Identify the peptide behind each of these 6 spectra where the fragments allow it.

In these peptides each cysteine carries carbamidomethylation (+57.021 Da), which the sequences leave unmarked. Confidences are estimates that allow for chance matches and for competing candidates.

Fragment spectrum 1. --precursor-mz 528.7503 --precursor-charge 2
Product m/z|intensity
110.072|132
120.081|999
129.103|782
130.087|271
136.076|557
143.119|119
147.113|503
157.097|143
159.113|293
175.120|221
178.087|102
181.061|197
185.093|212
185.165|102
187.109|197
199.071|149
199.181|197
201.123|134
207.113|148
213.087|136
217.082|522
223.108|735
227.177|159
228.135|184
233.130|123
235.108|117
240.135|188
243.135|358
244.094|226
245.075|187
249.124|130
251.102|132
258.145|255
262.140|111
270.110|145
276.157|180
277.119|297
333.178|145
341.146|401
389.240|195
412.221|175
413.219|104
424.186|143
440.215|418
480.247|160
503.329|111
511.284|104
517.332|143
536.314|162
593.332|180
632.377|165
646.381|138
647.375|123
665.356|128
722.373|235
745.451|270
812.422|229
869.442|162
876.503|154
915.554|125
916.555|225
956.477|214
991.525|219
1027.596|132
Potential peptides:
#1 DEFEFLEK (confidence 0.95)
Calculated monoisotopic mass: 1055.4811 Da | Measured neutral mass: 1055.486 Da
Annotated peaks: 120.081 -> imm(F) | 129.103 -> y1-18 | 130.087 -> y1-17 | 147.113 -> y1 | 217.082 -> a2 | 245.075 -> b2 | 258.145 -> y2-18 | 276.157 -> y2 | 333.178 -> y5^2 | 389.240 -> y3 | 424.186 -> int FEF | 536.314 -> y4 | 665.356 -> y5 | 812.422 -> y6

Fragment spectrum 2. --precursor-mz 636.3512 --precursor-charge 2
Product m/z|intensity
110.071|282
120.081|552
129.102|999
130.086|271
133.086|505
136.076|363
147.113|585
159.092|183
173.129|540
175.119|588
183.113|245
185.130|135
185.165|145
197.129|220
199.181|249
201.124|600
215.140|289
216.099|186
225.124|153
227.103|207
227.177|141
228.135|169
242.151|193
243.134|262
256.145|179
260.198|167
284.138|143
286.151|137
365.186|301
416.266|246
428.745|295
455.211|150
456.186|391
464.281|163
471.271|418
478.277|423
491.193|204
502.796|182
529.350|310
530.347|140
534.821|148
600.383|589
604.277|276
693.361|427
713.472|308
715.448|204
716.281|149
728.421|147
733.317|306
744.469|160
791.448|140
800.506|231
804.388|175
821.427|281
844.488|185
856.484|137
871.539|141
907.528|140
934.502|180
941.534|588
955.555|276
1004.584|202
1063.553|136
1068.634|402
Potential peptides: unidentified
Measured neutral mass: 1270.688 Da

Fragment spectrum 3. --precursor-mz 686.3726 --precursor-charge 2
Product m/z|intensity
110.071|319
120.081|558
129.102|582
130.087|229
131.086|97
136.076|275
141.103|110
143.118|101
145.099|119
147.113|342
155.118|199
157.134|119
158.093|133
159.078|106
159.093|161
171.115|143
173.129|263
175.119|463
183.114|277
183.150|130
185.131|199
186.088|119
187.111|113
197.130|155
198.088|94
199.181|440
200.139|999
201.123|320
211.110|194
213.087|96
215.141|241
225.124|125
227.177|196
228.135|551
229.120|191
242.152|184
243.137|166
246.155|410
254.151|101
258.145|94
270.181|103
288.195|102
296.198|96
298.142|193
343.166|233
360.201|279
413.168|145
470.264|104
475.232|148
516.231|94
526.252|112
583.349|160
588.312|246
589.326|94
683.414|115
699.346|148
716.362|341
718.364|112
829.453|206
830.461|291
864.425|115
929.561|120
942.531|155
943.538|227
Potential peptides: no confident match
Measured neutral mass: 1370.731 Da

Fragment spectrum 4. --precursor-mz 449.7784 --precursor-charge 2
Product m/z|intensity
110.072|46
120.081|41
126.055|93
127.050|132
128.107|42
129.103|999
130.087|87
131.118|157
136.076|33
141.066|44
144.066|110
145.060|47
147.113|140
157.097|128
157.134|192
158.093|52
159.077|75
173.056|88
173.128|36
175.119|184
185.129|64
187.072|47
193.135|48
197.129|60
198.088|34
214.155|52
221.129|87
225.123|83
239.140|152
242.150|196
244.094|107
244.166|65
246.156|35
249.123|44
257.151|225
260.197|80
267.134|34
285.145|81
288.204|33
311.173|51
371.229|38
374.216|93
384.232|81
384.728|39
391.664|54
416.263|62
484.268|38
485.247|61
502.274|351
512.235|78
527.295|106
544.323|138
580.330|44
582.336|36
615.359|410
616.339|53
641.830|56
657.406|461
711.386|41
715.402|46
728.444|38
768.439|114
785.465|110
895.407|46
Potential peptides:
#1 IQIQQLR (confidence 0.90)
Calculated monoisotopic mass: 897.5396 Da | Measured neutral mass: 897.542 Da
Annotated peaks: 158.093 -> y1-17 | 175.119 -> y1 | 214.155 -> a2 | 225.123 -> b2-17 | 242.150 -> b2 | 288.204 -> y2 | 416.263 -> y3 | 527.295 -> y4-17 | 544.323 -> y4 | 657.406 -> y5 | 768.439 -> y6-17 | 785.465 -> y6

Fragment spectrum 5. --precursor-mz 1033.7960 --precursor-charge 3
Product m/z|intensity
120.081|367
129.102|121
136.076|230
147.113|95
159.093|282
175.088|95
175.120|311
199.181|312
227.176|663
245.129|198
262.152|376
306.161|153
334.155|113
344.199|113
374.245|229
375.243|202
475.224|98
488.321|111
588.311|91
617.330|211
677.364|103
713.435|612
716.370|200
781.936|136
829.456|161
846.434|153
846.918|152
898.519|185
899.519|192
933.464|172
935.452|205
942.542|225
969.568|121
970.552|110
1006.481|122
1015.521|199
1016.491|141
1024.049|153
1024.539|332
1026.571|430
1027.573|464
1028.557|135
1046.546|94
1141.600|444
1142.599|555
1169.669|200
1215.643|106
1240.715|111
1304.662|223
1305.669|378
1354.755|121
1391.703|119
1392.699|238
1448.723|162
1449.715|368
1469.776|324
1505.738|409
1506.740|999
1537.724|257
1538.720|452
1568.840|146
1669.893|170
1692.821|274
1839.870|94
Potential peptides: no reliable match
Measured neutral mass: 3098.366 Da

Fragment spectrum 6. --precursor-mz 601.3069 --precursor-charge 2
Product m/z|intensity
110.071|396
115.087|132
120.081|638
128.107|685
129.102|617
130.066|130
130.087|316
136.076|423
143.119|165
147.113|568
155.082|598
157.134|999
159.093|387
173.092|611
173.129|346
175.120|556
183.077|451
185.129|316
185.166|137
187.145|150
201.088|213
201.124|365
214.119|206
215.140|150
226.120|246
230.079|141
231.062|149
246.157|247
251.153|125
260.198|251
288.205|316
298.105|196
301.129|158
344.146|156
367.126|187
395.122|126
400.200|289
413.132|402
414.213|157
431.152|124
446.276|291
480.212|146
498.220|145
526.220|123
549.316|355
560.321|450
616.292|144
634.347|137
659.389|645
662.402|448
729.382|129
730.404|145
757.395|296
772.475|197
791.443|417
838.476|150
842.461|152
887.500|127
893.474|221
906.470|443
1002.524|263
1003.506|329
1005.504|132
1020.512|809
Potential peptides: unassigned
Measured neutral mass: 1200.599 Da

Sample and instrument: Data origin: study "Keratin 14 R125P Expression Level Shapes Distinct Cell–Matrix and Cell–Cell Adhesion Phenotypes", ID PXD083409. The material is from Homo sapiens. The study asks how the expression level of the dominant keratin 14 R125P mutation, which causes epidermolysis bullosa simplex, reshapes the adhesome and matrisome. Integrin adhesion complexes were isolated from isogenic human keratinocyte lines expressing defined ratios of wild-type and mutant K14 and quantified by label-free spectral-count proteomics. Experimental condition: material: integrin adhesion complexes from keratinocytes; time: 72 h culture; extract: DTBP-crosslinked integrin adhesion complex isolation, in-gel trypsin digestion. Peptides were generated by digestion with trypsin. The spectra were recorded on Q Exactive HF.